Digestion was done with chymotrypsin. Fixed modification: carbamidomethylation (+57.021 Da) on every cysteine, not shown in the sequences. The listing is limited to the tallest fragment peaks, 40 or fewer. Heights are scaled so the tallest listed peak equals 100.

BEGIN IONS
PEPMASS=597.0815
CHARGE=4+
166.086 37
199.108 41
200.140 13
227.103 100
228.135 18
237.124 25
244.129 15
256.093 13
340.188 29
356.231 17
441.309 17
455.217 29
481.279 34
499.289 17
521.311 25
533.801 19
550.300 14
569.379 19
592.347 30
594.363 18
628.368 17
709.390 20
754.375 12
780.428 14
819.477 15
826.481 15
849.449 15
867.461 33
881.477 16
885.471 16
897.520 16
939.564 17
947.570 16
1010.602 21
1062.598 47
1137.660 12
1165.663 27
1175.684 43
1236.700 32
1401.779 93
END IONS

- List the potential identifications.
  * EQKLIDASVPELN[Deamidated]KNIAKGVAF, probability 98%

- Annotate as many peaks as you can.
  166.086: y1 | 199.108: int PE-28 | 200.140: int AK | 227.103: int PE | 228.135: int NI | 237.124: y2 | 244.129: int N[Deamidated]K | 340.188: int PEL | 356.231: int KNI | 455.217: int PELN[Deamidated] | 481.279: b4-18 | 499.289: b4 | 521.311: y5 | 592.347: y6 | 594.363: b5-18 | 709.390: b6-18 | 780.428: b7-18 | 819.477: y8 | 867.461: b8-18 | 885.471: b8 | 947.570: y9 | 1062.598: y10 | 1175.684: y11 | 1401.779: y13

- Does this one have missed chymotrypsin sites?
  Yes, 2; the enzyme did not cut after L4 and L12.

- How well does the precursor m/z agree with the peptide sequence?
  We calculate m/z 597.0811, so the error is +0.7 ppm.

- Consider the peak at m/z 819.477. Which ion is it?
  The peak at m/z 819.477 is assigned to y8, which represents the last 8 residues (NIAKGVAF), charge 1+.

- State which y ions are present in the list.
  y1, y2, y5, y6, y8, y9, y10, y11 and y13.